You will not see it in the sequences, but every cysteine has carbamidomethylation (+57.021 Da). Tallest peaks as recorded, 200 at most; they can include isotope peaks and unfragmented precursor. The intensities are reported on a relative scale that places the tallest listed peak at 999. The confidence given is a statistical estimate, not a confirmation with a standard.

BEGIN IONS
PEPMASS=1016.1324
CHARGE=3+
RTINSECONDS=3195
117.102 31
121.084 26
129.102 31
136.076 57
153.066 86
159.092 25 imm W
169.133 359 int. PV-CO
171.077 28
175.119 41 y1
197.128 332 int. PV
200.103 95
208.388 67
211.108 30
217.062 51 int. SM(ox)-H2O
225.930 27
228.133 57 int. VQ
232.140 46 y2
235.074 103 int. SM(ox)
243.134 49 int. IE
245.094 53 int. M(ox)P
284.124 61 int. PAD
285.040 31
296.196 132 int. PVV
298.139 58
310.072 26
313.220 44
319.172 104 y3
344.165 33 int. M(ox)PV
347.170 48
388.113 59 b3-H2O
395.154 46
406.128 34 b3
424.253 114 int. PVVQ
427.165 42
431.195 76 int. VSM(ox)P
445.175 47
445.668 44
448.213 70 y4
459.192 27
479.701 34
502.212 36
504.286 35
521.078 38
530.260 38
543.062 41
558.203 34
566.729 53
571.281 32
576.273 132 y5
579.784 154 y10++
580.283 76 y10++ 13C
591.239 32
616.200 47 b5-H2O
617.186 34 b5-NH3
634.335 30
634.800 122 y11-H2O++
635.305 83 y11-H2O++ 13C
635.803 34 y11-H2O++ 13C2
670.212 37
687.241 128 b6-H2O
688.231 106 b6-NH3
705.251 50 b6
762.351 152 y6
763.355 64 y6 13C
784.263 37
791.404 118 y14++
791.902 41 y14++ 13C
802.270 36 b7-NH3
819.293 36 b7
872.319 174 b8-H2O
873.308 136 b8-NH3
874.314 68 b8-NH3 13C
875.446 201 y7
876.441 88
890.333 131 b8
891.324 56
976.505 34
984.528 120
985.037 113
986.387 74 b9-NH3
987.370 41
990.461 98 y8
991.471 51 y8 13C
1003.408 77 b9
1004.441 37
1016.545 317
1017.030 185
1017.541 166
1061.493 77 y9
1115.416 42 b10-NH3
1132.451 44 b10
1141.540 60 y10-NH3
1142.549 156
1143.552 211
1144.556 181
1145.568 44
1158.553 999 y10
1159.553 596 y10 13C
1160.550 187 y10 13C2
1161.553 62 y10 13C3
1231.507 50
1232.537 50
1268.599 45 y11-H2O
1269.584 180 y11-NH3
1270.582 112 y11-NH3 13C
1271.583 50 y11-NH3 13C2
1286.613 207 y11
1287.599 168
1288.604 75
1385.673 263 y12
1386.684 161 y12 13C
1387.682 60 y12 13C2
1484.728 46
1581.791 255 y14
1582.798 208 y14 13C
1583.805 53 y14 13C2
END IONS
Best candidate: EEM(ox)NNANAIEVSM(ox)PVVQPADLWQESGR 99%
Modifications: oxidation on M3 and oxidation on M13
Elemental formula: C127H200N36O47S2
Calculated monoisotopic mass: 3045.3808 Da
Intensity explained: 69%
Bond coverage: 19 of 26
Precursor neutral mass: 3045.375 Da
Stretches of unproven order: E1-M3, N4-A6, V11-M13, P14-V15

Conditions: The sample was digested using trypsin. The mass spectrometer used was Q Exactive, with HCD as the fragmentation method.